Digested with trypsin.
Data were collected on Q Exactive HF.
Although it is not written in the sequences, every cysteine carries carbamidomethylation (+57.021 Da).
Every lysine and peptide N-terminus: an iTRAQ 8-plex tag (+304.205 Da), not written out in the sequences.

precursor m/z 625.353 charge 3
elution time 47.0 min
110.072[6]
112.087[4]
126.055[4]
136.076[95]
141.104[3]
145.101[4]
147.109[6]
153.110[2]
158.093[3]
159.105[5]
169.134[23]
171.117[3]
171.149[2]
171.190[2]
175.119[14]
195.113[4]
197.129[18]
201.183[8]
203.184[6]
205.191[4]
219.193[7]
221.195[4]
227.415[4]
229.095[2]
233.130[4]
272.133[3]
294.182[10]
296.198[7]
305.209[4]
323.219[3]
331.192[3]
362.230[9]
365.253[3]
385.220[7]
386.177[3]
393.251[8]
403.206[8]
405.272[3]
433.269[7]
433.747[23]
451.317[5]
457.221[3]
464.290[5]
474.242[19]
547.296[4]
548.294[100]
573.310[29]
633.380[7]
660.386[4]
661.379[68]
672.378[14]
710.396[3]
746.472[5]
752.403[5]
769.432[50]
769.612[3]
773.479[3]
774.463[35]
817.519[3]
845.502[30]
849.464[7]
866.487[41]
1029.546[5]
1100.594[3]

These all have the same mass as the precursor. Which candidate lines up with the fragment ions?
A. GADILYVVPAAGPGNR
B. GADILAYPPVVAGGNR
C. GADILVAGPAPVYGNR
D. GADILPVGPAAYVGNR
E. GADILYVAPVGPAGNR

B
The b and y ion matches total 7 for A, 17 for B, 7 for C, 7 for D and 7 for E.

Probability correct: 99%
Fragment annotation: 112.087 = immonium R-NH3 | 136.076 = immonium Y | 158.093 = y1-NH3 | 169.134 = internal PV-CO | 175.119 = y1 | 195.113 = internal PP | 197.129 = internal PV | 229.095 = internal GGN | 272.133 = y2-NH3 | 294.182 = internal PPV | 296.198 = internal PVV | 362.230 = b1 | 385.220 = y8^2 | 386.177 = y4-NH3 | 393.251 = internal PPVV | 403.206 = y4 | 405.272 = a2 | 433.269 = b2 | 433.747 = y9^2 | 457.221 = y5-NH3 | 464.290 = internal PPVVA | 474.242 = y5 | 548.294 = b3 | 573.310 = y6 | 661.379 = b4 | 672.378 = y7 | 746.472 = a5 | 752.403 = y8-NH3 | 769.432 = y8 | 774.463 = b5 | 845.502 = b6 | 849.464 = y9-NH3 | 866.487 = y9 | 1029.546 = y10 | 1100.594 = y11